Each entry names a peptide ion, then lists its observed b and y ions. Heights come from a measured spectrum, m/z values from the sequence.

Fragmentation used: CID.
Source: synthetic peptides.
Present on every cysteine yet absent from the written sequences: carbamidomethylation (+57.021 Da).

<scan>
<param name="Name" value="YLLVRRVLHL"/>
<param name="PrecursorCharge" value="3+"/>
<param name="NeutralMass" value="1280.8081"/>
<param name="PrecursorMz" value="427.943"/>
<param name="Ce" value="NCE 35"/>
<mz_array>132.102 241.160 269.161 277.155 319.211 323.208 382.245 390.239 397.261 401.258 446.796 450.793 481.313 489.307 503.338 507.335 559.880 575.864 637.414 645.408 801.509 892.584 900.578 1013.662</mz_array>
<intensity_array>2.13 0.04 1.06 3.07 0.61 0.10 0.51 4.80 0.50 1.50 3.79 1.16 0.57 0.09 26.83 6.85 13.61 100.00 0.52 0.24 0.04 0.01 0.05 0.11</intensity_array>
<label>"y1" "y4++" "y2" "b2" "y5++" "b5++" "y3" "b3" "y6++" "b6++" "y7++" "b7++" "y4" "b4" "y8++" "b8++" "y9++" "b9++" "y5" "b5" "b6" "y7" "b7" "b8"</label>
</scan>

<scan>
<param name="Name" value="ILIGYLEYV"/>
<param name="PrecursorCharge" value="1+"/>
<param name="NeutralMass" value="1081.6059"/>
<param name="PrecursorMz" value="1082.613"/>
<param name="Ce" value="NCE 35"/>
<mz_array>397.281 410.192 560.344 673.428 686.340 743.361 802.471 856.445 965.534 969.529</mz_array>
<intensity_array>1.12 3.55 19.38 24.04 3.13 7.28 42.16 17.79 100.00 3.88</intensity_array>
<label>"b4" "y3" "b5" "b6" "y5" "y6" "b7" "y7" "b8" "y8"</label>
</scan>

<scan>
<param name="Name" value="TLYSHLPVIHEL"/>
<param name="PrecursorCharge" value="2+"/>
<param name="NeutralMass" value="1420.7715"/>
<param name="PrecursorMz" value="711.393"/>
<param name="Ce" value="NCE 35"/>
<mz_array>215.139 261.145 358.192 378.202 398.203 456.253 465.234 479.279 511.287 522.795 581.324 602.293 604.327 610.356 645.846 660.869 715.377 812.430 820.493 911.499 957.552 1024.583 1044.584 1161.641 1207.647 1290.684 1320.731</mz_array>
<intensity_array>1.51 1.04 0.15 3.67 31.08 0.36 1.88 5.97 12.49 5.33 53.27 11.06 37.96 2.93 100.00 3.55 12.56 1.81 20.47 14.47 13.07 46.26 12.96 5.97 8.97 0.11 0.02</intensity_array>
<label>"b2" "y2" "b6++" "b3" "y3" "b8++" "b4" "y8++" "y4" "y9++" "b10++" "b5" "y10++" "y5" "b11++" "y11++" "b6" "b7" "y7" "b8" "y8" "b9" "y9" "b10" "y10" "b11" "y11"</label>
</scan>

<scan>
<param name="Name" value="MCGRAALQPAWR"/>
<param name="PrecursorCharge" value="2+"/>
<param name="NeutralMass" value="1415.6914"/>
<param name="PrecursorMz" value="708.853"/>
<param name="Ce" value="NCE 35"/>
<mz_array>292.078 324.141 349.100 361.198 380.683 421.238 432.235 444.713 493.239 505.201 528.758 529.288 534.807 563.317 576.238 621.797 643.333 647.275 657.347 760.359 770.431 841.468 888.418 912.505 985.471 1056.508 1068.606 1125.628 1242.587 1285.658</mz_array>
<intensity_array>6.76 0.83 1.44 4.92 1.16 1.36 3.17 4.57 3.68 21.92 4.13 77.29 4.19 34.77 5.49 7.46 10.75 16.59 22.38 18.18 27.93 38.13 100.00 69.14 2.07 38.43 0.61 1.93 37.57 0.25</intensity_array>
<label>"b2" "b6++" "b3" "y2" "b7++" "y7++" "y3" "b8++" "b9++" "b4" "b10++" "y4" "y9++" "y10++" "b5" "b11++" "y11++" "b6" "y5" "b7" "y6" "y7" "b8" "y8" "b9" "b10" "y9" "y10" "b11" "y11"</label>
</scan>

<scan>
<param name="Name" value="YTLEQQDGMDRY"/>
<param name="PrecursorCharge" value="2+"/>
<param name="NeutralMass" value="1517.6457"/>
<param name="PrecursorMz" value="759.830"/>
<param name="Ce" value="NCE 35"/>
<mz_array>265.118 338.182 378.202 442.682 453.209 507.245 571.233 584.250 627.775 635.304 641.271 669.293 678.298 756.298 763.362 878.389 884.357 935.411 1012.415 1066.451 1141.458 1181.478 1254.542 1337.579 1355.590</mz_array>
<intensity_array>7.95 23.88 2.47 0.47 28.32 28.15 2.81 11.72 69.38 16.20 100.00 62.26 14.97 0.24 2.70 25.63 60.16 2.31 72.80 8.99 51.27 9.69 32.23 1.39 2.07</intensity_array>
<label>"b2" "y2" "b3" "y7++" "y3" "b4" "y9++" "y4" "y10++" "b5" "y5" "b11++" "y11++" "y6" "b6" "b7" "y7" "b8" "y8" "b9" "y9" "b10" "y10" "b11" "y11"</label>
</scan>

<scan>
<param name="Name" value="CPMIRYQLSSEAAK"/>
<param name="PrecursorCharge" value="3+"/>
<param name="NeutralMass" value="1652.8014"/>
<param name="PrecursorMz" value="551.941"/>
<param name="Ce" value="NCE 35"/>
<mz_array>218.150 253.134 258.091 289.187 296.650 329.662 353.193 389.131 411.193 417.222 418.230 475.223 498.753 502.215 505.262 575.281 576.804 592.294 633.346 658.316 683.318 698.866 705.378 718.837 747.393 754.355 821.380 833.436 949.438 996.500 1062.522 1149.554 1152.601 1396.725</mz_array>
<intensity_array>2.44 1.12 6.67 9.28 1.63 2.88 4.14 16.15 7.04 2.14 3.15 18.91 45.78 3.22 9.99 3.98 59.72 29.10 55.86 8.97 11.08 100.00 25.66 6.42 60.99 6.59 1.75 3.26 1.33 2.81 0.94 1.11 0.29 0.10</intensity_array>
<label>"y2" "y5++" "b2" "y3" "y6++" "b5++" "y7++" "b3" "b6++" "y8++" "y4" "b7++" "y9++" "b4" "y5" "b9++" "y10++" "y6" "y11++" "b5" "b11++" "y12++" "y7" "b12++" "y13++" "b13++" "b6" "y8" "b7" "y9" "b8" "b9" "y10" "y12"</label>
</scan>